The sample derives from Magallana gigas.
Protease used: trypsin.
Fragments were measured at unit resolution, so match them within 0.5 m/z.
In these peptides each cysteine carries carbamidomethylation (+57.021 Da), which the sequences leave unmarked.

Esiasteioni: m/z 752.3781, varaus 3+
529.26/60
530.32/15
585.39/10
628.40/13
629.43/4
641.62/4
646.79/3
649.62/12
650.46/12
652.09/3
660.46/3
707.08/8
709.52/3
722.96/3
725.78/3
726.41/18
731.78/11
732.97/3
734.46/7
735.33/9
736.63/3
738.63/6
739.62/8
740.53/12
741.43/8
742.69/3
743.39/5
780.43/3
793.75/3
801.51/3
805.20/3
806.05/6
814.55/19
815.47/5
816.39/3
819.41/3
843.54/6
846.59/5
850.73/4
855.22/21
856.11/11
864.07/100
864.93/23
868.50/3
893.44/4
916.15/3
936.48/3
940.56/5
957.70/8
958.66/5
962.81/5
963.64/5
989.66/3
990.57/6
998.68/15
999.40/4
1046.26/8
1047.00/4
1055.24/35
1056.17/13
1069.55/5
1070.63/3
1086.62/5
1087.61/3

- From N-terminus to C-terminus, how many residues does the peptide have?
  Its length is 21 residues.

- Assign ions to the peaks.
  [(529.26, "y5"), (628.40, "y6"), (843.54, "y8"), (1086.62, "y10"), (780.43, "b8"), (893.44, "b9"), (585.39, "b11++"), (707.08, "b13++"), (814.55, "b15++"), (864.07, "b16++"), (998.68, "b19++"), (1055.24, "b20++"), (530.32, "y5 13C"), (629.43, "y6 13C"), (1087.61, "y10 13C")]

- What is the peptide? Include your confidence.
  GHGDPNAMLYLENSQVPTALK (confidence 99%)

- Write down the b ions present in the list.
  b8, b9, b11, b13, b15, b16, b19 and b20.

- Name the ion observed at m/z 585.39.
  m/z 585.39 is b11++: the first 11 residues (GHGDPNAMLYL), charge 2+.

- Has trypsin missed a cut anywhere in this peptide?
  It has none.